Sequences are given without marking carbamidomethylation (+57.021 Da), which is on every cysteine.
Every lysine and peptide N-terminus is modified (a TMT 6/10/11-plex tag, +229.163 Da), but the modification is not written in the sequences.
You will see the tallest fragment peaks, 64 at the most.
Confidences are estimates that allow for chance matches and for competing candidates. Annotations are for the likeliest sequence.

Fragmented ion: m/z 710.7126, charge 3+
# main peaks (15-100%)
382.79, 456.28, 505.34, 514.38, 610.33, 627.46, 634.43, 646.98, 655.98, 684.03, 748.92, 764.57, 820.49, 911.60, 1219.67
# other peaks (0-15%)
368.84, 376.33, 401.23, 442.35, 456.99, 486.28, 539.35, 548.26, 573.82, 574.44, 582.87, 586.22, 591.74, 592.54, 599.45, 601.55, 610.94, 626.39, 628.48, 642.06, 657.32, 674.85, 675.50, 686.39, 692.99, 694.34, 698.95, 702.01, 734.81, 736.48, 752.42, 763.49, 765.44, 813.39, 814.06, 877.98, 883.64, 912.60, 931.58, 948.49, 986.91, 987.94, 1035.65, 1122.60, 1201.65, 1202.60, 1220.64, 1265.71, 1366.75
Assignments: 610.33 y9++, 684.03 y10++, 911.60 b6, 1219.67 y9, 627.46 b4, 764.57 b5, 820.49 y5, 456.28 b6++, 748.92 b12++, 646.98 b10-H2O++, 634.43 y3, 655.98 b10++, 505.34 y2, 514.38 b3, 877.98 b14++, 601.55 y9-H2O++, 1220.64 y9 13C, 376.33 y1, 763.49 y4, 1035.65 y7, 912.60 b6 13C, 752.42 y11++, 883.64 a6, 548.26 b8++, 1122.60 y8, 813.39 b13++, 582.87 b9-H2O++, 948.49 y6, 1366.75 y10, 628.48 b4 13C, 765.44 b5 13C, 674.85 y10-H2O++, 931.58 y6-NH3, 736.48 a5, 1202.60 y9-NH3, 591.74 b9++, 1201.65 y9-H2O, 599.45 a4, 401.23 b2
Candidate: GNLLHFPSSQGEEEK [99%]
Chemical formula: C88[13C]8H150N22[15N]2O30; Calculated mass: 2129.1159 Da; Precursor error: +0.0 ppm; Cleavages seen: 13 of 14; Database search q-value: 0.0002; Source protein: TP53-binding protein 1 (TP53BP1, Q12888); Residues: 1060-1074; Observed mass: 2129.116 Da; Residues the ladder does not order: G1-N2

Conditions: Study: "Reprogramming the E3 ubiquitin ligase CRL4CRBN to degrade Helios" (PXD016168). Species of origin: Homo sapiens. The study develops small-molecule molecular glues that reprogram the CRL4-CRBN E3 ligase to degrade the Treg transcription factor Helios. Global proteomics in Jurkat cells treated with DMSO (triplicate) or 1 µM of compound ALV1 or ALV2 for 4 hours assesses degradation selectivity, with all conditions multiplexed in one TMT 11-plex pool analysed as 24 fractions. Recorded for this sample: run type: fraction series; strain: Jurkat; material: cells; health: T-cell acute lymphoblastic leukemia cell line; time: 4 hours; tmt channels: vehicle (DMSO) x3, ALV1 1 µM, ALV2 1 µM; fraction: 22. Cleavage enzyme: trypsin. The peptide ions were fragmented by CID; the mass spectrometer was Orbitrap Fusion Lumos. The fragment scans are low resolution (about ±0.5 m/z).